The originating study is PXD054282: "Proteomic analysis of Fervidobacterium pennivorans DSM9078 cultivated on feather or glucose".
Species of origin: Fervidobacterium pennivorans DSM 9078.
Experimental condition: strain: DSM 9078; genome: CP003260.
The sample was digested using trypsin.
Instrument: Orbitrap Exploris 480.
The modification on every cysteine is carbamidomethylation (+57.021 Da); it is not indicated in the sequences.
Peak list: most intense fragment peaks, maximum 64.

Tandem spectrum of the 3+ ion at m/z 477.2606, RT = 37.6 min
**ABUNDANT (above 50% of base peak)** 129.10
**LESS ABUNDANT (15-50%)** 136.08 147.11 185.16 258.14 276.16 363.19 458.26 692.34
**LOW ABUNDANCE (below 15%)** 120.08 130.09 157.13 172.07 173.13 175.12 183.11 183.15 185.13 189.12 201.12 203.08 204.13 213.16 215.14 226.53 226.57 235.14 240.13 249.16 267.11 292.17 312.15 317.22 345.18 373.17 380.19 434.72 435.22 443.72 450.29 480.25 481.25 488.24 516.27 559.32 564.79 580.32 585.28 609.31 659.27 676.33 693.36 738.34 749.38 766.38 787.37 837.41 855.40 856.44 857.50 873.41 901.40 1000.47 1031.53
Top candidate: IVIEHGTEAYKVA
Confidence in the match: 45%
Precursor neutral mass: 1428.760 Da
Fragment annotation: immonium Y = 136.08; a2 = 185.16; y2 = 189.12; b2 = 213.16; y3 = 317.22; y9++ = 488.24; y11++ = 609.31